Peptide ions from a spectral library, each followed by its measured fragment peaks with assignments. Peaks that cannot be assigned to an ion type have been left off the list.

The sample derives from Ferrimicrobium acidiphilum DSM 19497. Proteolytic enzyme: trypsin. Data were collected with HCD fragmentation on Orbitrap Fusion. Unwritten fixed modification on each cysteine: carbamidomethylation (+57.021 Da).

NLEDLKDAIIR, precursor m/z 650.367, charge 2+
	(175.119 16) <y1>
	(200.139 58) <a2>
	(211.108 4) <b2-17>
	(228.134 41) <b2>
	(245.077 2) <ED internal>
	(271.179 1) <y2-17>
	(288.204 7) <y2>
	(340.150 4) <b3-17>
	(357.177 18) <b3>
	(357.217 2) <DLK internal>
	(358.163 5) <LED internal>
	(401.288 5) <y3>
	(414.769 8) <y7(2+)>
	(455.177 6) <b4-17>
	(472.204 24) <b4>
	(472.325 24) <y4>
	(527.799 17) <y9-18(2+)>
	(536.805 55) <y9(2+)>
	(567.276 2) <b5-18>
	(587.353 44) <y5>
	(593.347 32) <y10(2+)>
	(641.363 19) <prec-18(2+)>
	(641.857 98) <prec-17(2+)>
	(713.389 3) <b6>
	(715.448 50) <y6>
	(811.380 2) <b7-17>
	(828.404 8) <b7>
	(828.533 35) <y7>
	(899.453 4) <b8>
	(925.541 5) <y8-18>
	(943.557 76) <y8>
	(1012.531 8) <b9>
	(1054.593 8) <y9-18>
	(1072.599 100) <y9>
	(1125.617 5) <b10>
Confidence: confident

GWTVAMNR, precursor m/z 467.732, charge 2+
	(159.092 5) <W immonium>
	(173.129 11) <TV-28 internal>
	(175.119 14) <y1>
	(183.113 6) <TV-18 internal>
	(201.124 5) <TV internal>
	(216.113 37) <a2>
	(244.108 40) <b2>
	(272.136 6) <y2-17>
	(289.161 4) <y2>
	(327.146 10) <b3-18>
	(337.177 5) <y6-18(2+)>
	(345.156 7) <b3>
	(403.177 3) <y3-17>
	(420.203 16) <y3>
	(426.218 3) <b4-18>
	(474.214 5) <y4-17>
	(491.240 78) <y4>
	(590.308 48) <y5>
	(674.330 3) <y6-17>
	(691.356 100) <y6>
Confidence: confident